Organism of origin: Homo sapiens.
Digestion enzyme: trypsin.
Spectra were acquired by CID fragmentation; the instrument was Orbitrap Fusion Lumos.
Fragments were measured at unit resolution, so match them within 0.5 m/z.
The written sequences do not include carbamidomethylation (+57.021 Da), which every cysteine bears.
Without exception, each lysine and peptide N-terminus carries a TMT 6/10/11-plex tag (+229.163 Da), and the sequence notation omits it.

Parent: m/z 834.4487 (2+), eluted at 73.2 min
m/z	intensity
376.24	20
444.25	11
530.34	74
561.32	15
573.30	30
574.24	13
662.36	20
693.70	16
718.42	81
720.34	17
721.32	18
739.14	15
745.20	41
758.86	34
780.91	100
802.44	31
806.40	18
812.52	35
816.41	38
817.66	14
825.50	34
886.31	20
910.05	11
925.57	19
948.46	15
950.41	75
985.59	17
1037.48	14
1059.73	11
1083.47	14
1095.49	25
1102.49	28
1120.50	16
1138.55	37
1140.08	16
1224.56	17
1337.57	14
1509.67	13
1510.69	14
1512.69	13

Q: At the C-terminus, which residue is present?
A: K, that is, lysine.

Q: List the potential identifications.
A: TIEFDDSTPGK
Confidence: 99%

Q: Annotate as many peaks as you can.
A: 376.24 (y1), 530.34 (y3), 718.42 (y5), 948.46 (y7), 1095.49 (y8), 1224.56 (y9), 1337.57 (y10), 444.25 (b2), 573.30 (b3), 720.34 (b4), 950.41 (b6), 1037.48 (b7), 1138.55 (b8), 816.41 (y6-NH3), 1120.50 (b8-H2O), 825.50 (p-H2O++), 574.24 (b3 iso1)

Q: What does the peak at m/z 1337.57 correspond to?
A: m/z: 1337.57 | Ion: y10 | Description: the last 10 residues (IEFDDSTPGK), charge 1+

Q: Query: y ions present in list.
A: y1, y3, y5, y7, y8, y9 and y10.